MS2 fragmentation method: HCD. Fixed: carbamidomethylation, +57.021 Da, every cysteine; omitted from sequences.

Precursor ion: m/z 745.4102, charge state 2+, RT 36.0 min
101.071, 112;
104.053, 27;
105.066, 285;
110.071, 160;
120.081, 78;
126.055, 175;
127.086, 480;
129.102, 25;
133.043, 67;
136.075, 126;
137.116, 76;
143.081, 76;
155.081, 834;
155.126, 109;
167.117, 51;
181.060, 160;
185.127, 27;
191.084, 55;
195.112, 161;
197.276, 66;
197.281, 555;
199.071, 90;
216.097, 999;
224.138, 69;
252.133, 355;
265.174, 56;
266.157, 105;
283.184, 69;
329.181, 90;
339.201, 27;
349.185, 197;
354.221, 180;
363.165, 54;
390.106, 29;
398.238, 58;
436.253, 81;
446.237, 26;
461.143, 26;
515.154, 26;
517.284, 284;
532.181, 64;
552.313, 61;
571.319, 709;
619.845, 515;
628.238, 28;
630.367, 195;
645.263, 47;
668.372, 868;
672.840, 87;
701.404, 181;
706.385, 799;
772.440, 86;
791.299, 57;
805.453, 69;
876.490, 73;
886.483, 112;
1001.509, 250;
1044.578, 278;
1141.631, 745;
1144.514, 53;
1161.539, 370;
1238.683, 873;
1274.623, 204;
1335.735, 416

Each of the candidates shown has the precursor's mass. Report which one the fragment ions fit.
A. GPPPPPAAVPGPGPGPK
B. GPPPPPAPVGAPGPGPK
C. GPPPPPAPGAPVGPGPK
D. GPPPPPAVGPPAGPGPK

A; GPPPPPAAVPGPGPGPK.

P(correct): 0.99
Peak annotations: 127.086 -> a2 | 129.102 -> y1-H2O | 143.081 -> int AA | 155.081 -> b2 | 167.117 -> int PP-CO | 195.112 -> int PP | 224.138 -> a3 | 252.133 -> b3 | 339.201 -> int PAAV | 349.185 -> b4 | 398.238 -> y4 | 436.253 -> int PPAAV | 446.237 -> b5 | 552.313 -> y6 | 571.319 -> y13++ | 619.845 -> y14++ | 668.372 -> y15++ | 706.385 -> y8 | 805.453 -> y9 | 876.490 -> y10 | 1044.578 -> y12 | 1141.631 -> y13 | 1238.683 -> y14 | 1335.735 -> y15